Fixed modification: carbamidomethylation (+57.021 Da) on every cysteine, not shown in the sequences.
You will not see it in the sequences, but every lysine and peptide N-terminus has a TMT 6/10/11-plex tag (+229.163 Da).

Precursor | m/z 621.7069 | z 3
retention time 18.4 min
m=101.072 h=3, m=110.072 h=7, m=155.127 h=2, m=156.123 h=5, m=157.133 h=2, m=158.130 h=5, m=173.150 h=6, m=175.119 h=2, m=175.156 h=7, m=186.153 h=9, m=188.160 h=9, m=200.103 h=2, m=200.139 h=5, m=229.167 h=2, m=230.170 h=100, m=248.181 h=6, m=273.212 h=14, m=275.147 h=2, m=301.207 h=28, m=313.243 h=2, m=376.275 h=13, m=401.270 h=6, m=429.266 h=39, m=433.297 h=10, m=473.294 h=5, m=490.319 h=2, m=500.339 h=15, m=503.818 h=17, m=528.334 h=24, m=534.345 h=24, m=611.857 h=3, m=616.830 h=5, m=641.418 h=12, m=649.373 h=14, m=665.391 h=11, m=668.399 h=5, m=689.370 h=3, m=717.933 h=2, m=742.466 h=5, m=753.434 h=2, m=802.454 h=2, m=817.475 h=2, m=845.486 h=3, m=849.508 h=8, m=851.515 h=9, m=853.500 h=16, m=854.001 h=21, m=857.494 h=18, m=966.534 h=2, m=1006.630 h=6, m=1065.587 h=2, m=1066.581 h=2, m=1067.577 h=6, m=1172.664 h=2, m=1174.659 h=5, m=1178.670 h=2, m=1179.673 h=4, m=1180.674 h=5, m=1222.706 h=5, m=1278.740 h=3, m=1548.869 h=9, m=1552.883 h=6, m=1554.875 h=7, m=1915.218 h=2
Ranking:
1. AQVITDKDTGK (confidence 99%)
Mods: only the fixed ones; Monoisotopic mass: 1862.1082 Da; Precursor mass error: -5.0 ppm; Intensity explained: 65%; Bond coverage: 10 of 10; Source protein: Heterogeneous nuclear ribonucleoprotein A0,-like (hnrnpa0l, Q7ZU48); Measured neutral mass: 1862.099 Da; Stretches of unproven order: none
Interpreted peaks: immonium Q at 101.072 | whole tag at 230.170 | a1 at 273.212 | b1 at 301.207 | y1 at 376.275 | a2 at 401.270 | b2 at 429.266 | y2 at 433.297 | internal DK at 473.294 | a3 at 500.339 | y5 2+ at 503.818 | b3 at 528.334 | y3 at 534.345 | y7 2+ at 611.857 | b4 at 641.418 | y4 at 649.373 | b8 2+ at 665.391 | y8 2+ at 668.399 | internal TDKD at 689.370 | y9 2+ at 717.933 | b5 at 742.466 | b6 at 857.494 | y5 at 1006.630 | y7 at 1222.706

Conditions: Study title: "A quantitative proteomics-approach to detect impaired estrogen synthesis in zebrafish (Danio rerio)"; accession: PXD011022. Organism: Danio rerio. Sample details: material: testis; time: 21 days exposure. The peptides result from digestion with trypsin. Acquired on Q Exactive.